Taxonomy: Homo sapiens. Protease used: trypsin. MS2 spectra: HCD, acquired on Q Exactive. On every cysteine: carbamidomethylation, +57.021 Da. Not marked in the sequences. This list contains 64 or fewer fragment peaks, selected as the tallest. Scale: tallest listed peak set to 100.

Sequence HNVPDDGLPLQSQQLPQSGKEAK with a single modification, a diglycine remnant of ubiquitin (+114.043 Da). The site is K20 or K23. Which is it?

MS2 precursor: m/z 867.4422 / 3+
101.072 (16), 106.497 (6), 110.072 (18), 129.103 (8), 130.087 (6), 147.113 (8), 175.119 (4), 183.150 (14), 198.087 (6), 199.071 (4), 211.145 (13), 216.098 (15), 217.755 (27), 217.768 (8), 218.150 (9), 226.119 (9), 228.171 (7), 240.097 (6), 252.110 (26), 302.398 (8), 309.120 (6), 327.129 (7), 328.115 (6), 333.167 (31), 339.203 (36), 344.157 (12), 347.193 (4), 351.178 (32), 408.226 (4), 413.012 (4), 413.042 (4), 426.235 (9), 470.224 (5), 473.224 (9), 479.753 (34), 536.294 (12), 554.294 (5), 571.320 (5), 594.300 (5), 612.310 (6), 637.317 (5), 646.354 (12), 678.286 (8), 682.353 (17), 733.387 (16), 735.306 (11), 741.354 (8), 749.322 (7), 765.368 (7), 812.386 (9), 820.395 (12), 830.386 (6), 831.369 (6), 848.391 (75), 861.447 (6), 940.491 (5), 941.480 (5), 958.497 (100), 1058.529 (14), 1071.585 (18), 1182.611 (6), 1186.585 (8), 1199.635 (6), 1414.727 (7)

The site turns out to be K20: HNVPDDGLPLQSQQLPQSGK[GG]EAK. Evidence: y(1)+ at 147.113, y(2)+ at 218.150 and y(3)+ at 347.193. Fits K20. Does not fit K23.

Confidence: 99%
Peak identities: 101.072 = immonium Q; 110.072 = immonium H; 129.103 = y(1)-H2O+; 130.087 = y(1)-NH3+; 147.113 = y(1)+; 183.150 = int. LP-CO; 198.087 = int. QS-H2O; 211.145 = int. LP; 216.098 = int. QS; 218.150 = y(2)+; 226.119 = int. PQ; 252.110 = b(2)+; 328.115 = int. PDD; 333.167 = b(3)-H2O+; 339.203 = int. PLQ; 344.157 = int. QSQ; 347.193 = y(3)+; 351.178 = b(3)+; 426.235 = int. PLQS; 473.224 = b(9)++; 479.753 = y(8)++; 536.294 = y(9)++; 554.294 = int. PLQSQ; 571.320 = y(4)-H2O+; 612.310 = int. PQSGK[GG]; 637.317 = b(12)++; 646.354 = y(5)+; 678.286 = b(6)+; 682.353 = int. PLQSQQ; 733.387 = y(6)+; 735.306 = b(7)+; 741.354 = int. PQSGK[GG]E; 765.368 = b(14)++; 820.395 = a(8)+; 830.386 = b(8)-H2O+; 831.369 = b(8)-NH3+; 848.391 = b(8)+; 861.447 = y(7)+; 940.491 = y(8)-H2O+; 941.480 = y(8)-NH3+; 958.497 = y(8)+; 1058.529 = b(10)+; 1071.585 = y(9)+; 1182.611 = y(10)-NH3+; 1186.585 = b(11)+; 1199.635 = y(10)+; 1414.727 = y(12)+